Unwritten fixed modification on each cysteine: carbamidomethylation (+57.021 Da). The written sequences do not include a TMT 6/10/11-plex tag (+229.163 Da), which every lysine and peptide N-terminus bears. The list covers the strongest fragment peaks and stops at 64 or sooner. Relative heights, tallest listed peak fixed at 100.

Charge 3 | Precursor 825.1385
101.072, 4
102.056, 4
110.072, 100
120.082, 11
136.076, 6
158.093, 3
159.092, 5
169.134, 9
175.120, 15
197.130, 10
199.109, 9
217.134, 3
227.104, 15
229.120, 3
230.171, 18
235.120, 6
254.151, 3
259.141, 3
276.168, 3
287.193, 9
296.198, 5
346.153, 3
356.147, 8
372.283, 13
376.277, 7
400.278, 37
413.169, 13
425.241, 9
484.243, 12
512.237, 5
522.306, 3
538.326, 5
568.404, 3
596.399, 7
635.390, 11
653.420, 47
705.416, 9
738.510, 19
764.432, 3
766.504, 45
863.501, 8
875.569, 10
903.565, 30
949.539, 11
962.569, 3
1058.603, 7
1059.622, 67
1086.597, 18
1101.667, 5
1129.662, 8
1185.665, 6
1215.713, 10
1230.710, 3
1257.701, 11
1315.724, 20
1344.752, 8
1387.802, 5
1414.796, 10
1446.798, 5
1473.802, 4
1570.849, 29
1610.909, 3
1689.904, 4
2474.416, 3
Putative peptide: GIPVGIHPEEGVPVVEIVFTR - secure, 99%
Formula: C112[13C]4H186N27[15N]O31; Monoisotopic mass: 2472.3943 Da; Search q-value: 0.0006; Protein's organism: Cupriavidus necator; Neutral mass: 2472.394 Da
What each peak is: 102.06 is immonium E | 110.07 is immonium H | 120.08 is immonium F | 158.09 is y1-NH3 | 169.13 is PV-CO internal | 175.12 is y1 | 197.13 is PV internal | 199.11 is PE-CO internal | 227.10 is PE internal | 229.12 is VE internal | 230.17 is whole tag | 235.12 is HP internal | 254.15 is PVG internal | 259.14 is y2-NH3 | 276.17 is y2 | 287.19 is b1 | 296.20 is VPV internal | 356.15 is PEE internal | 372.28 is a2 | 400.28 is b2 | 413.17 is PEEG internal | 425.24 is PVVE internal | 512.24 is PEEGV internal | 522.31 is y4 | 538.33 is PVVEI internal | 568.40 is a4 | 596.40 is b4 | 635.39 is y5 | 653.42 is b5 | 738.51 is a6 | 764.43 is y6 | 766.50 is b6 | 863.50 is y7 | 875.57 is a7 | 903.57 is b7 | 962.57 is y8 | 1059.62 is y9 | 1101.67 is a9 | 1129.66 is b9 | 1215.71 is y11 | 1315.72 is b11 | 1344.75 is y12 | 1414.80 is b12 | 1473.80 is y13 | 1570.85 is y14 | 1610.91 is b14 | 1689.90 is y15-H2O

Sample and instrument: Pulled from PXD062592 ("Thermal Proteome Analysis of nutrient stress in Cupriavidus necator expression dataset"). The material is from Cupriavidus necator H16. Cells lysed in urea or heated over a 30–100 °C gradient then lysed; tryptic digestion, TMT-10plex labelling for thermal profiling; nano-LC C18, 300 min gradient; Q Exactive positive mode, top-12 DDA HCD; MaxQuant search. Sample conditions: strain: H16; material: cells. Enzyme used for proteolysis: trypsin. What were the spectra measured on? Q Exactive. Multiply charged fragments may be listed at their singly charged m/z, since the data were charge-deconvoluted.